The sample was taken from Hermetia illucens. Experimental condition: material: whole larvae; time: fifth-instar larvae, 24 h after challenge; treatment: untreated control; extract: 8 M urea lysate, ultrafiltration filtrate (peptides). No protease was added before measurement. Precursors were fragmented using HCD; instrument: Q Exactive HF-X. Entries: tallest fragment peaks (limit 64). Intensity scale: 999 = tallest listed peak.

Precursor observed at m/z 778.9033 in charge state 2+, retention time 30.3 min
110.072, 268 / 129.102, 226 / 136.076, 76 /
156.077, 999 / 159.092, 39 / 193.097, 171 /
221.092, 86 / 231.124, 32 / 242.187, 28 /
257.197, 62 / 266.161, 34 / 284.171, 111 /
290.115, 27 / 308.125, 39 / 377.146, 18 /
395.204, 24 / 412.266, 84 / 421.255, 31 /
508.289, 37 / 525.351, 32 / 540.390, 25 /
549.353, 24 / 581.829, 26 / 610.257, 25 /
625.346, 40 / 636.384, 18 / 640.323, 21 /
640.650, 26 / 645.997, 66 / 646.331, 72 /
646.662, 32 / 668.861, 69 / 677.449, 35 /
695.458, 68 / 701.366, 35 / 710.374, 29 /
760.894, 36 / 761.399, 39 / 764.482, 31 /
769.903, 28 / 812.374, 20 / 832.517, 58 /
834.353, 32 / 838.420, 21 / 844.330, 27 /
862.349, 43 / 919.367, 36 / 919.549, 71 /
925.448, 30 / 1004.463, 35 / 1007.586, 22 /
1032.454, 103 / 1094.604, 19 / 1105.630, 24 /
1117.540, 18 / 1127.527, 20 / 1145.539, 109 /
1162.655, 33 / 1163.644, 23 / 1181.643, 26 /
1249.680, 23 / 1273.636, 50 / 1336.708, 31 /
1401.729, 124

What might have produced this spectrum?
GYSSGWSHGLIKKH (99%)

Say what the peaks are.
m/z 156.077: y1
m/z 110.072: imm(H)
m/z 193.097: a2
m/z 1401.729: b13
m/z 284.171: y2
m/z 1145.539: b11
m/z 1032.454: b10
m/z 221.092: b2
m/z 412.266: y3
m/z 136.076: imm(Y)
m/z 919.549: y8
m/z 668.861: y12(2+)
m/z 695.458: y6
m/z 257.197: KK internal
m/z 832.517: y7
m/z 1273.636: b12
m/z 862.349: b8
m/z 625.346: y11(2+)
m/z 159.092: imm(W)
m/z 308.125: b3
m/z 919.367: b9
m/z 1004.463: a10
m/z 701.366: b13(2+)
m/z 266.161: y2-H2O
m/z 1162.655: y10
m/z 834.353: a8
m/z 525.351: y4
m/z 1336.708: y12
m/z 421.255: HGLI internal
m/z 242.187: IK internal
m/z 769.903: p-H2O(2+)
m/z 290.115: b3-H2O
m/z 844.330: b8-H2O
m/z 581.829: y10(2+)
m/z 1105.630: y9
m/z 395.204: SHGL internal
m/z 1249.680: y11
m/z 1127.527: b11-H2O
m/z 1117.540: a11
m/z 377.146: b4-H2O

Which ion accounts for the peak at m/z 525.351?
m/z 525.351 = y4; the last 4 residues (IKKH), charge 1+.

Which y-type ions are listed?
y1, y2, y3, y4, y6, y7, y8, y9, y10, y11 and y12.

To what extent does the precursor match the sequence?
Calculated m/z 778.9021 implies an error of +1.6 ppm.

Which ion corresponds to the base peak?
m/z 156.077 is labelled y1, which refers to the last residue (H), charge 1+.